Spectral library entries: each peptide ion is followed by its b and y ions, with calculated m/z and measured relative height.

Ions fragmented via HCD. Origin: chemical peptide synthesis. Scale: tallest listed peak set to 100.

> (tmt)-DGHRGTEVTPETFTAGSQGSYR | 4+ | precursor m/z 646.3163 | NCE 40
{175.1190, 86.0} y1
{338.1823, 8.0} y2
{345.1971, 53.0} b1
{348.1930, 4.0} b4++
{402.2186, 4.0} b2
{425.2143, 8.0} y3
{427.2275, 8.0} b6++
{482.2358, 44.0} y4
{491.7488, 67.0} b7++
{539.2775, 8.0} b3
{541.2830, 36.0} b8++
{591.8069, 88.0} b9++
{610.2944, 18.0} y5
{640.3333, 13.0} b10++
{695.3787, 4.0} b4
{697.3264, 20.0} y6
{704.8546, 100.0} b11++
{754.3478, 77.0} y7
{755.3784, 52.0} b12++
{825.3849, 44.0} y8
{828.9126, 6.0} b13++
{926.4326, 24.0} y9
{982.4904, 6.0} b7
{1073.5011, 4.0} y10
{1182.6064, 4.0} b9

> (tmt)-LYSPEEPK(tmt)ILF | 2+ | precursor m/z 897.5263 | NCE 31
{279.1703, 1.0} y2
{343.2543, 71.0} b1
{506.3176, 61.0} b2
{593.3496, 76.0} b3
{601.3552, 2.0} y8++
{701.9028, 70.0} b8++
{749.5123, 3.0} y4
{758.4448, 100.0} b9++
{814.9868, 95.0} b10++
{819.4450, 24.0} b5
{846.5651, 96.0} y5
{948.4876, 60.0} b6
{975.6076, 18.0} y6
{1045.5403, 3.0} b7
{1104.6503, 5.0} y7
{1201.7030, 68.0} y8
{1288.7350, 39.0} y9
{1451.7983, 35.0} y10

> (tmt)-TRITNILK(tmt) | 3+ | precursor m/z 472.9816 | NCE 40
{244.1631, 24.0} b2++
{331.2179, 6.0} b1
{351.2290, 4.0} b4++
{376.2757, 100.0} y1
{408.2505, 36.0} b5++
{464.7925, 17.0} b6++
{487.3190, 4.0} b2
{489.3598, 98.0} y2
{521.3345, 10.0} b7++
{543.8635, 2.0} y7++
{600.4031, 2.0} b3
{602.4438, 19.0} y3
{701.4507, 4.0} b4
{716.4868, 11.0} y4
{815.4937, 23.0} b5
{817.5345, 10.0} y5
{928.5778, 11.0} b6
{930.6185, 5.0} y6
{1041.6617, 6.0} b7

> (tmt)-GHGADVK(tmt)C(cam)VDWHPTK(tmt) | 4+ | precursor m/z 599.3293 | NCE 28
{241.1397, 1.0} b3++
{287.1917, 3.0} b1
{287.6917, 14.0} y3++
{334.1717, 5.0} b5++
{356.2212, 7.0} y4++
{375.2256, 3.0} b7+++
{376.2757, 20.0} y1
{424.2506, 3.0} b2
{428.5692, 5.0} b8+++
{449.2608, 6.0} y5++
{477.3234, 19.0} y2
{481.2720, 1.0} b3
{499.9343, 10.0} b10+++
{552.3091, 3.0} b4
{561.9608, 1.0} b11+++
{562.3348, 6.0} b7++
{574.3762, 99.0} y3
{576.6604, 3.0} y10+++
{607.6471, 5.0} b12+++
{642.3502, 5.0} b8++
{667.3361, 13.0} b5
{691.8844, 5.0} b9++
{749.3978, 100.0} b10++
{766.4045, 2.0} b6
{842.4375, 16.0} b11++
{910.9670, 4.0} b12++

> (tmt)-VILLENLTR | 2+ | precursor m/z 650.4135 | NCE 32
{175.1190, 62.0} y1
{276.1666, 6.0} y2
{329.2386, 87.0} b1
{389.2507, 4.0} y3
{442.3227, 48.0} b2
{503.2936, 49.0} y4
{555.4067, 41.0} b3
{632.3362, 17.0} y5
{668.4908, 40.0} b4
{745.4203, 28.0} y6
{797.5334, 56.0} b5
{858.5043, 50.0} y7
{911.5764, 47.0} b6
{971.5884, 100.0} y8
{1024.6604, 24.0} b7
{1125.7081, 20.0} b8

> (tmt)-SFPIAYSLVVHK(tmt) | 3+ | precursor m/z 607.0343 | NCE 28
{257.1710, 38.0} y2++
{306.7052, 34.0} y3++
{356.2394, 22.0} y4++
{376.2757, 51.0} y1
{412.7814, 10.0} y5++
{456.2974, 4.0} y6++
{464.2707, 8.0} b2
{513.3347, 100.0} y2
{537.8291, 5.0} y7++
{573.3477, 3.0} y8++
{612.4031, 72.0} y3
{674.4075, 13.0} b4
{678.4161, 6.0} y10++
{711.4715, 25.0} y4
{722.4135, 16.0} b11++
{745.4446, 35.0} b5
{824.5555, 4.0} y5
{908.5079, 10.0} b6
{911.5876, 5.0} y6
{995.5400, 16.0} b7
{1108.6240, 17.0} b8
{1207.6924, 17.0} b9
{1306.7609, 13.0} b10

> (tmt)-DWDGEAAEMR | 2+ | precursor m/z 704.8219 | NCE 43
{175.1190, 91.0} y1
{306.1594, 100.0} y2
{345.1971, 74.0} b1
{435.2020, 4.0} y3
{506.2391, 5.0} y4
{531.2765, 11.0} b2
{577.2762, 32.0} y5
{646.3034, 57.0} b3
{703.3249, 25.0} b4
{706.3188, 2.0} y6
{763.3403, 80.0} y7
{832.3675, 64.0} b5
{878.3672, 8.0} y8
{903.4046, 36.0} b6
{974.4417, 19.0} b7
{1064.4465, 30.0} y9
{1103.4843, 11.0} b8

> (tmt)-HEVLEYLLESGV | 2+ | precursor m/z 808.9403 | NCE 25
{118.0863, 2.0} y1
{175.1077, 4.0} y2
{262.1397, 13.0} y3
{367.2291, 5.0} b1
{391.1823, 12.0} y4
{500.7687, 94.0} b6++
{504.2664, 11.0} y5
{557.3107, 100.0} b7++
{595.3401, 4.0} b3
{613.8528, 44.0} b8++
{617.3505, 5.0} y6
{678.3741, 74.0} b9++
{708.4242, 10.0} b4
{721.8901, 19.0} b10++
{750.4008, 6.0} b11++
{780.4138, 4.0} y7
{837.4668, 16.0} b5
{1000.5301, 27.0} b6
{1113.6141, 33.0} b7
{1226.6982, 19.0} b8
{1355.7408, 9.0} b9

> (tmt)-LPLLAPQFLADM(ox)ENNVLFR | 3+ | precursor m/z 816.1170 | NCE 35
{175.1190, 11.0} y1
{322.1874, 12.0} y2
{343.2543, 26.0} b1
{435.2714, 15.0} y3
{440.3070, 2.0} b2
{534.3398, 5.0} y4
{553.3911, 23.0} b3
{648.3828, 4.0} y5
{666.4752, 46.0} b4
{737.5123, 100.0} b5
{762.4257, 10.0} y6
{891.4683, 10.0} y7
{962.6236, 19.0} b7
{1038.5037, 5.0} y8
{1109.6920, 7.0} b8
{1153.5306, 9.0} y9
{1222.7761, 3.0} b9
{1224.5677, 12.0} y10
{1293.8132, 2.0} b10
{1337.6519, 5.0} y11
{1408.8402, 1.0} b11
{1484.7202, 3.0} y12

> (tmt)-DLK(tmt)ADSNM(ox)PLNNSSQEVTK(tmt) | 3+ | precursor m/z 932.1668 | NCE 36
{345.1971, 23.0} b1
{376.2757, 45.0} y1
{408.2732, 5.0} b3++
{443.7917, 5.0} b4++
{458.2812, 6.0} b2
{477.3234, 78.0} y2
{501.3052, 100.0} b5++
{544.8212, 9.0} b6++
{576.3918, 49.0} y3
{601.8427, 84.0} b7++
{674.8671, 2.0} y10++
{675.3604, 55.0} b8++
{705.4344, 42.0} y4
{723.3935, 7.0} y11++
{723.8868, 15.0} b9++
{780.4288, 11.0} b10++
{833.4930, 24.0} y5
{837.4503, 10.0} b11++
{886.5762, 5.0} b4
{894.4717, 8.0} b12++
{920.5250, 44.0} y6
{937.9877, 2.0} b13++
{981.5038, 2.0} b14++
{1001.6031, 26.0} b5
{1007.5571, 35.0} y7
{1045.5331, 4.0} b15++
{1088.6353, 6.0} b6
{1121.6000, 30.0} y8
{1202.6781, 35.0} b7
{1235.6429, 32.0} y9
{1348.7269, 5.0} y10
{1349.7135, 12.0} b8
{1445.7798, 16.0} y11
{1446.7662, 13.0} b9

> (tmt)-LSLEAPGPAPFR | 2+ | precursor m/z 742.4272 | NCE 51
{175.1190, 63.0} y1
{322.1874, 4.0} y2
{343.2543, 74.0} b1
{419.2401, 21.0} y3
{430.2863, 100.0} b2
{490.2773, 4.0} y4
{543.3704, 47.0} b3
{571.3036, 2.0} y11++
{587.3300, 9.0} y5
{672.4130, 93.0} b4
{741.4042, 14.0} y7
{743.4501, 35.0} b5
{812.4413, 13.0} y8
{840.5028, 4.0} b6
{897.5243, 11.0} b7
{941.4839, 2.0} y9
{1141.6000, 2.0} y11

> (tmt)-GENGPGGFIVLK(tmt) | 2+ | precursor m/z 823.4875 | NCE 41
{287.1917, 29.0} b1
{376.2757, 100.0} y1
{416.2343, 55.0} b2
{489.3598, 74.0} y2
{530.2772, 62.0} b3
{587.2986, 53.0} b4
{588.4282, 52.0} y3
{684.3514, 7.0} b5
{701.5123, 22.0} y4
{741.3729, 18.0} b6
{798.3943, 57.0} b7
{848.5807, 8.0} y5
{905.6022, 8.0} y6
{945.4628, 77.0} b8
{962.6236, 5.0} y7
{1058.5469, 43.0} b9
{1059.6764, 7.0} y8
{1116.6979, 10.0} y9
{1157.6152, 24.0} b10
{1230.7407, 3.0} y10
{1270.6993, 8.0} b11